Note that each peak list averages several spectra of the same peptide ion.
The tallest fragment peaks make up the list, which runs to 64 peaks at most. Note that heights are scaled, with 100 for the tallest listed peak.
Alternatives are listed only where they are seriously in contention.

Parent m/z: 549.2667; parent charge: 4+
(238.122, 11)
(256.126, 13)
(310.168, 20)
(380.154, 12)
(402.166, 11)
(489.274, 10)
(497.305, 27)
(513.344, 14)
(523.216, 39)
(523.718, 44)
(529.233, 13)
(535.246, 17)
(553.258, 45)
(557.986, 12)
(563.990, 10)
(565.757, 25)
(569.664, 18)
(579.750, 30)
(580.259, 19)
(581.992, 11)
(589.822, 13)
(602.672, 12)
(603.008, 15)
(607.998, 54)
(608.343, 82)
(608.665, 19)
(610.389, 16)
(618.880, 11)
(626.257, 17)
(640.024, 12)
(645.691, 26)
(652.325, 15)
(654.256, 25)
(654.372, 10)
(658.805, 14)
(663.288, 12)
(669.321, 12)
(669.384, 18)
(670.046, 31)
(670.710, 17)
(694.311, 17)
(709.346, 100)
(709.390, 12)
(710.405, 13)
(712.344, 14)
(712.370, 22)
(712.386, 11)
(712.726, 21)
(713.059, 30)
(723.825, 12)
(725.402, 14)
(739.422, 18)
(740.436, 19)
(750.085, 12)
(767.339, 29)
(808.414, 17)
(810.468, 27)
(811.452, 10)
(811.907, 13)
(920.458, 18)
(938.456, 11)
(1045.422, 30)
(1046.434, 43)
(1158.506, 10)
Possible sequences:
* TYDHHIYDLVEVGVENYK, probability 99%
Formula: C100H144N24O32; Calculated mass: 2193.0378 Da; Explained intensity: 35%; Backbone bonds with an ion: 9 of 17; Order not shown by the fragments: T1-H5, Y7-D8, V10-E11, E15-N16, Y17-K18
Annotated peaks:
| m/z | ion |
|---|---|
| 310.168 | y2 |
| 523.216 | b8++ |
| 523.718 | b8++ isotope |
| 529.233 | internal-HIYD |
| 535.246 | y4-H2O |
| 553.258 | y4 |
| 579.750 | b9++ |
| 580.259 | b9++ isotope |
| 626.257 | a5 |
| 652.325 | y5 |
| 654.256 | b5 |
| 709.346 | y6 |
| 767.339 | b6 |
| 808.414 | y7 |
| 1045.422 | b8 |
| 1158.506 | b9 |

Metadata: Sample origin: Zea mays. Frag. method: CID.